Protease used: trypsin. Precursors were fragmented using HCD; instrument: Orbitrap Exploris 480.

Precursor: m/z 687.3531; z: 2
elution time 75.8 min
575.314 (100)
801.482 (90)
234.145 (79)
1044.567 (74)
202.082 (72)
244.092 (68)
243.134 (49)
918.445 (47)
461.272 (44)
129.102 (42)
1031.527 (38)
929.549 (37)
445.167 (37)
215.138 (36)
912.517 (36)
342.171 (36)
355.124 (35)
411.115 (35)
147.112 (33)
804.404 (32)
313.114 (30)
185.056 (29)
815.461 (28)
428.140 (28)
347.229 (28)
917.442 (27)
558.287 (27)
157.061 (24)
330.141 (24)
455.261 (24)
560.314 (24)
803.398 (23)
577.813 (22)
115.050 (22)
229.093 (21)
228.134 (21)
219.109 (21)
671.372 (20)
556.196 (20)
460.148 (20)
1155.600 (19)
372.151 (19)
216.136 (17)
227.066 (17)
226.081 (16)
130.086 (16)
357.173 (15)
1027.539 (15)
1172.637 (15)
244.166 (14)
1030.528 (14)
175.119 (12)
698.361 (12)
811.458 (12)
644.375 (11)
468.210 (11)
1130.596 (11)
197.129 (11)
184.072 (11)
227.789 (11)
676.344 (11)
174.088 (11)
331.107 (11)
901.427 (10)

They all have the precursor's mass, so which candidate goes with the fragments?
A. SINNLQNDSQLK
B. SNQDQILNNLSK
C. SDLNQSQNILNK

Best fit: B
Tally of matched b and y ions: 1 for A, 12 for B and 1 for C.

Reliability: 0.99
Peak identities: y1 = 147.11 | y2 = 234.15 | y3 = 347.23 | y4 = 461.27 | y5 = 575.31 | y7 = 801.48 | y8 = 929.55 | y9 = 1044.57 | y10 = 1172.64 | b2 = 202.08 | b3 = 330.14 | b4 = 445.17 | y1-H2O = 129.10 | y1-NH3 = 130.09 | y2-H2O = 216.14 | y5-NH3 = 558.29 | y6-NH3 = 671.37 | y8-NH3 = 912.52 | y9-NH3 = 1027.54 | y10-NH3 = 1155.60 | y10-H2O^2+ = 577.81 | b2-H2O = 184.07 | b2-NH3 = 185.06 | b3-NH3 = 313.11 | b4-NH3 = 428.14 | b5-NH3 = 556.20 | a2 = 174.09 | internal LN = 228.13 | internal NN = 229.09 | internal QD = 244.09 | internal QDQ = 372.15 | internal ILNN = 455.26